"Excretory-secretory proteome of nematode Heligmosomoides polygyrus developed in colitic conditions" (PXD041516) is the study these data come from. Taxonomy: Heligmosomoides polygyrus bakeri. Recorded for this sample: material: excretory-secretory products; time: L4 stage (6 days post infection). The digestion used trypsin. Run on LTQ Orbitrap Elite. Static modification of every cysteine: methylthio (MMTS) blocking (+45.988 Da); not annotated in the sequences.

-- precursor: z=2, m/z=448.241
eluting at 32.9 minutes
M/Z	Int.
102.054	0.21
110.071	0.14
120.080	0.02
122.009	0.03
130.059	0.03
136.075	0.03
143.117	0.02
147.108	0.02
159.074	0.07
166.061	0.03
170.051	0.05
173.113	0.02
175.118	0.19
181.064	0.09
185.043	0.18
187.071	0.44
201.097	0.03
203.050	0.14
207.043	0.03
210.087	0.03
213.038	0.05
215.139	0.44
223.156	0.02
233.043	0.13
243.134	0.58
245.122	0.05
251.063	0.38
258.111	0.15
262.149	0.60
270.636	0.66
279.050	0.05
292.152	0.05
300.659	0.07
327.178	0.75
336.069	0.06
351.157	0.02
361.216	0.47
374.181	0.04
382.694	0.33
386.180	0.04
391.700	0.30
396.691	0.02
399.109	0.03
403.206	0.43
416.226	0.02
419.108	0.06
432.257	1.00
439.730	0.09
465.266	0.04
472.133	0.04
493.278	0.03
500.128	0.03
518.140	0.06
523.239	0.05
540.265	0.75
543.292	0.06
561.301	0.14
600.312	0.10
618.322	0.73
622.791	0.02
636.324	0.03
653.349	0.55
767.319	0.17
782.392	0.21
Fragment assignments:
102.054: immonium E
110.071: immonium H
175.118: y1
215.139: a2
243.134: b2
270.636: y4^2
327.178: y5^2
382.694: y6-H2O^2
386.180: y3-NH3
391.700: y6^2
403.206: y3
439.730: precursor-NH3^2
493.278: b4
523.239: y4-NH3
540.265: y4
636.324: y5-NH3
653.349: y5
782.392: y6
Best match: LEIHNNR (0.98)
Monoisotopic mass: 894.4672 Da | Explained intensity: 49% | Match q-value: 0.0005 | Neutral mass: 894.467 Da | Termini: one end was not made by the enzyme | Order not fixed by the main ion series: none